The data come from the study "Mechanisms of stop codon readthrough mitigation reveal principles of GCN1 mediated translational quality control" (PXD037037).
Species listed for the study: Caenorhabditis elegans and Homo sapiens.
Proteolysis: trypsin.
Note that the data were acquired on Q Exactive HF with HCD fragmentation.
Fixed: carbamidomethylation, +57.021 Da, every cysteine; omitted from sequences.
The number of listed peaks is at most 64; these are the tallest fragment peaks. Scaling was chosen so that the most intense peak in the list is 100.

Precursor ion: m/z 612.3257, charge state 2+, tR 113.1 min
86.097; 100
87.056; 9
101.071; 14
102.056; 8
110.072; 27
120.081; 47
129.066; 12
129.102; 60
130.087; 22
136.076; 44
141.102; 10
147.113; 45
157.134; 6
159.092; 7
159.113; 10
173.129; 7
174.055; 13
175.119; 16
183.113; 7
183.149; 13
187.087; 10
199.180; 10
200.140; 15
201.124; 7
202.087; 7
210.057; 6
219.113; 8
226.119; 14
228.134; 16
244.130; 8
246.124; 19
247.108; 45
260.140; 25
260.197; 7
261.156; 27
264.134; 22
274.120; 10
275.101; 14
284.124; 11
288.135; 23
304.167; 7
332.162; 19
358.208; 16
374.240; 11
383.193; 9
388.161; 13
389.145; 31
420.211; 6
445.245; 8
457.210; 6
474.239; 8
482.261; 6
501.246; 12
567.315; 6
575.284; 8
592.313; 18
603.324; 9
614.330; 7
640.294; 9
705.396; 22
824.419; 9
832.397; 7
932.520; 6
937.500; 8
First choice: QYNIIW[+31.9898]LNK (0.90)
Calculated monoisotopic mass: 1222.6346 Da | Mass error: +1.8 ppm | Share of listed intensity explained: 57% | Cleavages seen: 6 of 8 | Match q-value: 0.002 | Order not fixed by the main ion series: Q1-Y2, N3-I4
Labelled peaks: [(86.097, "imm(L/I)"), (87.056, "imm(N)"), (101.071, "a1"), (129.102, "y1-H2O"), (130.087, "y1-NH3"), (136.076, "imm(Y)"), (147.113, "y1"), (159.092, "imm(W)"), (200.140, "internal-NI-CO"), (228.134, "internal-NI"), (244.130, "y2-NH3"), (261.156, "y2"), (264.134, "a2"), (274.120, "b2-H2O"), (275.101, "b2-NH3"), (304.167, "internal-IW[+31.9898]-CO"), (332.162, "internal-IW[+31.9898]"), (374.240, "y3"), (388.161, "b3-H2O"), (389.145, "b3-NH3"), (445.245, "internal-IIW[+31.9898]"), (501.246, "b4-H2O"), (575.284, "y4-NH3"), (592.313, "y4"), (603.324, "precursor-H2O++"), (614.330, "b5-H2O"), (705.396, "y5"), (832.397, "b6-H2O"), (932.520, "y7")]